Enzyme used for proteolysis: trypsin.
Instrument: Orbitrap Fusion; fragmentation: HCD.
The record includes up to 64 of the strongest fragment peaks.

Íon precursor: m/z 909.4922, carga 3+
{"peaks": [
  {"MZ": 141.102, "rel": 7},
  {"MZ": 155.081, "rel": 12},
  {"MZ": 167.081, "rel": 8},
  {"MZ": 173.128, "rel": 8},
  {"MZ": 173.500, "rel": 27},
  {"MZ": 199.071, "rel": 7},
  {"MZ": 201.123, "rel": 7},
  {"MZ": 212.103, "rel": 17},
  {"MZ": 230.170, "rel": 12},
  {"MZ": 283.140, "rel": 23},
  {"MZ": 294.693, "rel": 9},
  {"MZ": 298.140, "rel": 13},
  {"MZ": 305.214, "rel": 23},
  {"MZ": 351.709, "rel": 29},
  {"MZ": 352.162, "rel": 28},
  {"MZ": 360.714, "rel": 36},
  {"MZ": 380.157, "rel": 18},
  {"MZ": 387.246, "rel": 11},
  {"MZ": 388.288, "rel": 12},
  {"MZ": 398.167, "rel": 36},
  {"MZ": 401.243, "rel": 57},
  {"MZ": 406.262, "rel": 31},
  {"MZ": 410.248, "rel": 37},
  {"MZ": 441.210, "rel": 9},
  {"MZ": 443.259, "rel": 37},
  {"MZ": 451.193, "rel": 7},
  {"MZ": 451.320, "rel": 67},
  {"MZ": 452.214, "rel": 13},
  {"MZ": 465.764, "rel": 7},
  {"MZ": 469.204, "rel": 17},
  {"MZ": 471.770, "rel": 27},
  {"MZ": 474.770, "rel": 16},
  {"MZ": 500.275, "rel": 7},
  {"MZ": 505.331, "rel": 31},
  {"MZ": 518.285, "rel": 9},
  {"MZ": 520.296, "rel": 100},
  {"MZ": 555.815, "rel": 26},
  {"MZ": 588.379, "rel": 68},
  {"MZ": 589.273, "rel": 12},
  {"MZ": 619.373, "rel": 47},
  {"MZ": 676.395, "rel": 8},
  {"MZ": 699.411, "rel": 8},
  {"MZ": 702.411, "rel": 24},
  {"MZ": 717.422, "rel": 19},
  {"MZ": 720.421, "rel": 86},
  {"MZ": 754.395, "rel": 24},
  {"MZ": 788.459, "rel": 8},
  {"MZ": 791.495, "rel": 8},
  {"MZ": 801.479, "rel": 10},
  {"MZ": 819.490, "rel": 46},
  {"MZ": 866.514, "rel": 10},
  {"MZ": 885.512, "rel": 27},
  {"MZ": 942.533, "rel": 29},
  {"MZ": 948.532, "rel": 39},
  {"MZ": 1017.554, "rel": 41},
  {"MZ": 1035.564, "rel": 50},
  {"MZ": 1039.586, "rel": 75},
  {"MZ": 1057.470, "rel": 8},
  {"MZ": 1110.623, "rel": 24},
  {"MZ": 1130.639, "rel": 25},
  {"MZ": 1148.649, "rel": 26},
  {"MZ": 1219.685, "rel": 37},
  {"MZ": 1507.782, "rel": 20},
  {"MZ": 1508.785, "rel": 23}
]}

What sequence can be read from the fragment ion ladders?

The precursor ion at m/z 909.4922 carries charge 3+, so its neutral mass is 2725.455 Da.

y series, reading in from the C-terminus, initial value water plus a proton (19.018):
y1 451.320: +432.302 = K(+304.21)
y2 588.379: +137.059 = H
y3 717.422: +129.043 = E
y4 788.459: +71.037 = A
y5 885.512: +97.053 = P
y6 942.533: +57.021 = G
y7 1039.586: +97.053 = P
y8 1110.623: +71.037 = A
y(n) 1507.782: +397.159 = a gap that this step does not resolve
Delta (MH+ - last y): 1218.68 = a gap that this step does not resolve

Reading the b ions from the N-terminus, with a proton (1.007) as the start:
b1 406.262: +405.255 = T with the terminal +304.21
b2 505.331: +99.069 = V
b3 619.373: +114.042 = N
b4 720.421: +101.048 = T
b5 819.490: +99.069 = V
b6 948.532: +129.042 = E
b7 1035.564: +87.032 = S
b8 1148.649: +113.085 = L/I
b9 1219.685: +71.036 = A

These singly charged ions give only part of the sequence: [+304.2071]-TVNTVESLA{397.159}APGPAEHK[+304.2071]. Read L as L or I.

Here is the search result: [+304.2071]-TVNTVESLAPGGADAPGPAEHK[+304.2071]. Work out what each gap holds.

The gap of 397.159 is PGGAD, calculated 397.160.
Total: 2725.453 Da calculated, 2725.455 Da from the precursor.

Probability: 0.99
Peak annotations:
m/z 155.08: PG internal
m/z 173.13: TV-CO internal
m/z 201.12: TV internal
m/z 212.10: PGG internal
m/z 283.14: APGG internal
m/z 294.69: y2++
m/z 298.14: PAE internal
m/z 305.21: tag ion
m/z 398.17: PGGAD internal
m/z 406.26: b1
m/z 443.26: y5++
m/z 451.32: y1
m/z 452.21: PGPAE internal
m/z 469.20: PGGADA internal
m/z 471.77: y6++
m/z 505.33: b2
m/z 520.30: y7++
m/z 555.82: y8++
m/z 588.38: y2
m/z 589.27: PGPAEH internal
m/z 619.37: b3
m/z 699.41: y3-H2O
m/z 702.41: b4-H2O
m/z 717.42: y3
m/z 720.42: b4
m/z 754.40: y13++
m/z 788.46: y4
m/z 791.50: a5
m/z 801.48: b5-H2O
m/z 819.49: b5
m/z 885.51: y5
m/z 942.53: y6
m/z 948.53: b6
m/z 1017.55: b7-H2O
m/z 1035.56: b7
m/z 1039.59: y7
m/z 1110.62: y8
m/z 1130.64: b8-H2O
m/z 1148.65: b8
m/z 1219.69: b9
m/z 1507.78: y13
m/z 1508.79: y13 isotope